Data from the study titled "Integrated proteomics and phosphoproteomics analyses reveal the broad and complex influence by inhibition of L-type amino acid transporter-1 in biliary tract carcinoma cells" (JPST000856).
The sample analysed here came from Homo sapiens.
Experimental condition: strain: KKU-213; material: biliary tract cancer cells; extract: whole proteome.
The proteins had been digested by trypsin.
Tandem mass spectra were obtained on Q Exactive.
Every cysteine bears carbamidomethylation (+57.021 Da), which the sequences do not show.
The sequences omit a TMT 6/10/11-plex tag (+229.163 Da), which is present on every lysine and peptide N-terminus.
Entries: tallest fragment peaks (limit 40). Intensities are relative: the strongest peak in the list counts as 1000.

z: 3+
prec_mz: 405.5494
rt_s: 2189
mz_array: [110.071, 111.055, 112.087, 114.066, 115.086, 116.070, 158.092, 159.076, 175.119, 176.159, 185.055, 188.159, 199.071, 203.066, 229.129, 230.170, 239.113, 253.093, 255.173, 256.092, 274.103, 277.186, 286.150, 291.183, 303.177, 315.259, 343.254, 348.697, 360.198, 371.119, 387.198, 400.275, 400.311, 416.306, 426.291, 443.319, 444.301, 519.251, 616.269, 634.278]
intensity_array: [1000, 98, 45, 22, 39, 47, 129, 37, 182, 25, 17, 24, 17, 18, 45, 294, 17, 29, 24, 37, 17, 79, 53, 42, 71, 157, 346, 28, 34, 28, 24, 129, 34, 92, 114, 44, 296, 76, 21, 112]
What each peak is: H immonium 110.071, R-NH3 immonium 112.087, y_1-NH3 158.092, int. TG 159.076, y_1 175.119, y_2-NH3 229.129, intact tag 230.170, int. TH 239.113, int. HD 253.093, int. DTG-H2O 256.092, int. DTG 274.103, y_3-NH3 286.150, b_3++ 291.183, y_3 303.177, a_1 315.259, b_1 343.254, b_4++ 348.697, y_4-NH3 387.198, a_2 416.306, b_2-H2O 426.291, b_2 444.301, y_5 519.251, y_6-H2O 616.269, y_6 634.278
Sequences that fit:
  LTHDDTGAR | 0.99
Chemical formula: C47[13C]4H84N15[15N]O18 | Monoisotopic mass: 1213.6254 Da | Precursor mass error: +0.8 ppm | Matched intensity: 83% | Source protein: Presequence protease, mitochondrial (PITRM1, Q5JRX3) | Residues: 67-75 | Taxon: Homo sapiens | Order not fixed by the main ion series: D5-T6, G7-A8